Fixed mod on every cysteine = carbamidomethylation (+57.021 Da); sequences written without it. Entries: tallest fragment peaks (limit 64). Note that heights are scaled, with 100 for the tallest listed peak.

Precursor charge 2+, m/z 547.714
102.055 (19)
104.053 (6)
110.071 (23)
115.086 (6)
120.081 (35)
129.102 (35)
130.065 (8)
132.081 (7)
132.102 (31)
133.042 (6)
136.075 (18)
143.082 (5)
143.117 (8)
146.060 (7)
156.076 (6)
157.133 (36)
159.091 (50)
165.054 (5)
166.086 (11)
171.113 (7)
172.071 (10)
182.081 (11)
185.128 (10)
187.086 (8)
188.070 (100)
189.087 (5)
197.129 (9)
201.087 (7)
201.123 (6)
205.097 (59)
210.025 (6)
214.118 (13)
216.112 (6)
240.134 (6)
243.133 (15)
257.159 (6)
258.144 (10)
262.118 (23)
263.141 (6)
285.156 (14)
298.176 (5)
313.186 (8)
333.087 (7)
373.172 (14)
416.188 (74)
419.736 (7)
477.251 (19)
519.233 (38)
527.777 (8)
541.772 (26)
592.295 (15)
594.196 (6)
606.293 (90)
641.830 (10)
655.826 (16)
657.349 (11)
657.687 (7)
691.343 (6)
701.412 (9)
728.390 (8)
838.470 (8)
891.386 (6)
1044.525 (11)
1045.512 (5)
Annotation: 133.042 (C(cam) immonium); 159.091 (W immonium); 187.086 (y1-H2O); 205.097 (y1); 240.134 (b3-H2O); 258.144 (b3); 262.118 (y2); 373.172 (b4); 594.196 (y5)
Peptide call: SGLDQCDGGW
How sure: near certain
PTMs: only the fixed ones
Molecular formula: C44H63N13O18S
Calculated mass: 1093.4135 Da
Share of listed intensity explained: 17%
Bonds covered: 5 of 9
From protein: Hyaluronan and proteoglycan link protein 2 (HAPLN2, Q9GZV7)
Taxon: Homo sapiens
Order not shown by the fragments: S1-L3, C6-G8

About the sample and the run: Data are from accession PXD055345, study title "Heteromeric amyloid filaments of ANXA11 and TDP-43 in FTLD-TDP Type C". Source species: Homo sapiens. Sarkosyl-insoluble filaments, HFIP disassembly, urea, reduction/alkylation, chymotrypsin digestion, STAGE-tip fractionation (5-60% MeCN), nanoLC C18, Q Exactive Plus, DDA top15. Sample conditions: material: prefrontal cortex, sarkosyl-insoluble filament extract; clinical group: FTLD-TDP type C; extract: sarkosyl-insoluble, chymotrypsin digest; fraction: 1. Protein digestion was performed with chymotrypsin. How were the spectra acquired? On Q Exactive Plus, using HCD.